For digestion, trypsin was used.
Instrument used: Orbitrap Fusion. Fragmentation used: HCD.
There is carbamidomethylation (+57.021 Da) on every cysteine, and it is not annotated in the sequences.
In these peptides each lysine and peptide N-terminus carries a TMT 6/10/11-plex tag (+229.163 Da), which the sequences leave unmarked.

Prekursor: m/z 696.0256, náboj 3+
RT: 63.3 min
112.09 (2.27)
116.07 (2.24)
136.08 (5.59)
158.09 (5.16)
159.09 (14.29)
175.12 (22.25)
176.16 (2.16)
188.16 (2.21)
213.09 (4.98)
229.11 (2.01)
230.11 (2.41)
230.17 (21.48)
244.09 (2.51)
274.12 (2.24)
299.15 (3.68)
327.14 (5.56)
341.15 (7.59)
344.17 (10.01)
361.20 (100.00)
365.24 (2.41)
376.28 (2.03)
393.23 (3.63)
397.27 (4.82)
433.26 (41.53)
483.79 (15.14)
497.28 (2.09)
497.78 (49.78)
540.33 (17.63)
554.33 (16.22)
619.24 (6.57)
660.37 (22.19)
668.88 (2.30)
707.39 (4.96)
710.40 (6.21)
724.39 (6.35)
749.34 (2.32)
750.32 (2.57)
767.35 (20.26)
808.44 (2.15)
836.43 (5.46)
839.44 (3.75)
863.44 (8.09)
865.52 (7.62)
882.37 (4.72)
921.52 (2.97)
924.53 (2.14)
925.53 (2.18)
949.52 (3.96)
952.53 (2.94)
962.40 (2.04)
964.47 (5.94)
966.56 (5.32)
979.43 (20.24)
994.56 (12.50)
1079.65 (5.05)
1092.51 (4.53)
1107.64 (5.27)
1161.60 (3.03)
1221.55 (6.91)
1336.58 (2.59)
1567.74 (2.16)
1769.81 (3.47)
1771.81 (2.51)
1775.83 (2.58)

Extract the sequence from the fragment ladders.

The 3+ precursor ion, m/z 696.0256, has neutral mass 2085.055 Da.

y ladder from the C-terminus, baseline water + proton = 19.018:
y1 175.12: +156.10 = R
y2 361.20: +186.08 = W
y 767.35: +406.15 = residues not identified by this step
y 882.37: +115.02 = D
y 979.43: +97.06 = P
y 1092.51: +113.08 = L/I
y 1221.55: +129.04 = E
y 1336.58: +115.03 = D
From the final y ion to the whole peptide (MH+): 749.48 = a gap that fits K(+229.16) + Y, after taking off the terminal +229.16 (order open)

We read the b series from the N-terminus, starting from a proton (1.007):
b1 393.23: +392.22 = Y with the terminal +229.16
b3 865.52: +472.29 = a gap that fits D + K(+229.16) (order open)
b4 994.56: +129.04 = E
b5 1107.64: +113.08 = L/I

Across the two ladders, b 393.23 to the complement of y 1336.58: 357.26 = K(+229.16)

These steps get as far as YKDELPD<406.15>WR, leaving the gaps open. L = Leu or Ile.

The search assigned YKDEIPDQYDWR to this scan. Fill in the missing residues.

QYD accounts for the 406.15 gap (calc. 406.149).
Whole peptide: calculated 2085.057 Da, measured 2085.055.

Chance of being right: 0.99
Ions assigned: 175.12 (y1); 361.20 (y2); 767.35 (y5); 882.37 (y6); 979.43 (y7); 1092.51 (y8); 1221.55 (y9); 1336.58 (y10); 393.23 (b1); 865.52 (b3); 433.26 (b3^2+); 994.56 (b4); 497.78 (b4^2+); 1107.64 (b5); 554.33 (b5^2+); 660.37 (b7^2+); 724.39 (b8^2+); 863.44 (b10^2+); 158.09 (y1-NH3); 344.17 (y2-NH3); 749.34 (y5-H2O); 750.32 (y5-NH3); 962.40 (y7-NH3); 365.24 (a1); 966.56 (a4); 1079.65 (a5); 213.09 (internal PD); 244.09 (internal DQ); 341.15 (internal PDQ); 619.24 (internal PDQYD); 112.09 (imm R-NH3); 136.08 (imm Y); 159.09 (imm W); 230.17 (tag ion)